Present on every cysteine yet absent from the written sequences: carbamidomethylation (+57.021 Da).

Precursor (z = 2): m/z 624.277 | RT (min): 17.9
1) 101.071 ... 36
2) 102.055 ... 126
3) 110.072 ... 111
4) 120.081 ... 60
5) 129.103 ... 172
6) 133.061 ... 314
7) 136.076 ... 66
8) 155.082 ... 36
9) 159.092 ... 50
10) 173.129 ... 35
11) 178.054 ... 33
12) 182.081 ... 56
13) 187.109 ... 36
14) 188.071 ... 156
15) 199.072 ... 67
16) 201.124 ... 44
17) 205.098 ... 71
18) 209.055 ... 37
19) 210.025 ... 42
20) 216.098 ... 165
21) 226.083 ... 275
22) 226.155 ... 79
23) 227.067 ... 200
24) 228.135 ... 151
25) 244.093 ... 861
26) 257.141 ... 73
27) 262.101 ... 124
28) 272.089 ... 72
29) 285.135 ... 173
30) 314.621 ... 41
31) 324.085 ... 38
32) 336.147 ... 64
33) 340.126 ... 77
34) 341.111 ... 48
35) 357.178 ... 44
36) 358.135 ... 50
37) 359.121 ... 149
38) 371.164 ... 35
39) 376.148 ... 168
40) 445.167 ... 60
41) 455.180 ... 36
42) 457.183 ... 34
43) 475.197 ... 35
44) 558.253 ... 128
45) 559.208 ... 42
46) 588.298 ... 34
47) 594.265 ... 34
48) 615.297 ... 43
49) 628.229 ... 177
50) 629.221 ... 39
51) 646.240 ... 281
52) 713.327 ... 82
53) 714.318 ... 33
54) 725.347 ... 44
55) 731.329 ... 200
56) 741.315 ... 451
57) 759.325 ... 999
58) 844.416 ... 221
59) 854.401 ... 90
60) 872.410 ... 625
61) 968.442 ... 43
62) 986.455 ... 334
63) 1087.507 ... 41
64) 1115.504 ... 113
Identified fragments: y1+ = 133.061, y2+ = 262.101, y3+ = 376.148, b2+ = 285.135, b3+ = 445.167, b5+ = 559.208, b6+ = 646.240, b7+ = 759.325, b8+ = 872.410, b9+ = 986.455, b10+ = 1115.504, b10++ = 558.253, y2-H2O+ = 244.093, y3-H2O+ = 358.135, y3-NH3+ = 359.121, b6-H2O+ = 628.229, b6-H2O++ = 314.621, b7-H2O+ = 741.315, b7-H2O++ = 371.164, b8-H2O+ = 854.401, b9-H2O+ = 968.442, a2+ = 257.141, a7+ = 731.329, a8+ = 844.416, a10+ = 1087.507, SL-CO internal = 173.129, SL internal = 201.124, IN internal = 228.135, INE internal = 357.178, immonium E = 102.055, immonium H = 110.072, immonium F = 120.081
Likeliest peptide: HFCGGSLINEN, probability 99%
PTMs: only the fixed ones
Chemical formula: C52H78N16O18S
Cleavages seen: 8 of 10
Source protein: Chymotrypsinogen A (P00766)
Species: Bos taurus
Neutral mass: 1246.539 Da
Order not shown by the fragments: H1-F2

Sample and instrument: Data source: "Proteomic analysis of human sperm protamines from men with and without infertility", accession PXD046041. The sample was obtained from Homo sapiens. The study assesses protamine isoforms and post-translational modifications in human sperm to find how they differ in infertile men with reduced sperm motility or low sperm count. Sperm from fertile normozoospermic men, infertile asthenozoospermic men and infertile oligoasthenoteratozoospermic men were analysed by top-down and bottom-up LC-MS. These bottom-up runs digest gel-isolated protamine bands with trypsin, chymotrypsin or elastase. Experimental condition: material: sperm; extract: acid-extracted protamines, gel bands of protamine 1 and 2. Proteolytic enzyme: chymotrypsin. Instrument = Orbitrap Fusion Lumos.